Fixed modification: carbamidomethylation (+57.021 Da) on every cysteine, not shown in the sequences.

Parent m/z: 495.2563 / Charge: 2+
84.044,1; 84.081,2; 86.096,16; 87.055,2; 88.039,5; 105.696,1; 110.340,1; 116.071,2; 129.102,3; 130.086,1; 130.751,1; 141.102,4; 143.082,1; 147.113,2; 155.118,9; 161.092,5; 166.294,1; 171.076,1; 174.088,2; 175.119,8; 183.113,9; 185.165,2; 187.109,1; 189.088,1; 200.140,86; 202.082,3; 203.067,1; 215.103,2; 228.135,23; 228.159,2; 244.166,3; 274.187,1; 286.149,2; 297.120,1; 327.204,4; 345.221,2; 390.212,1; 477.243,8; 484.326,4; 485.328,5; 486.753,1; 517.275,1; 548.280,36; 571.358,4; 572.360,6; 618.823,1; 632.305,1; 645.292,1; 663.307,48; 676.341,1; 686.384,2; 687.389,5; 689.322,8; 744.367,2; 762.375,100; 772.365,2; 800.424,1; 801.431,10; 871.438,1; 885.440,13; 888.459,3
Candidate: NIVDASSQR, 99%
Mods: none
Formula: C39H68N14O16
Matched intensity: 72%
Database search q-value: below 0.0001
Organism: Toxoplasma gondii
Measured neutral mass: 988.498 Da
Order not shown by the fragments: N1-I2, S7-Q8
Peak labels:
  84.04 Imm-Q-NH3
  86.10 Imm-L/I
  87.06 a1
  88.04 Imm-D
  175.12 y1
  187.11 internal VD-CO
  200.14 a2
  215.10 internal VD
  228.14 b2
  286.15 y2-NH3
  327.20 b3
  390.21 y3
  477.24 y4
  548.28 y5
  645.29 y6-H2O
  663.31 y6
  744.37 y7-H2O
  762.38 y7

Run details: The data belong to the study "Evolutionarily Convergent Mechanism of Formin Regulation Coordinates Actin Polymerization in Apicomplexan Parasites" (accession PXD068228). The biological material was derived from Toxoplasma gondii ME49. Sample details: strain: ME49; extract: in-gel tryptic digest. Enzyme: trypsin. Data were collected on Orbitrap Eclipse.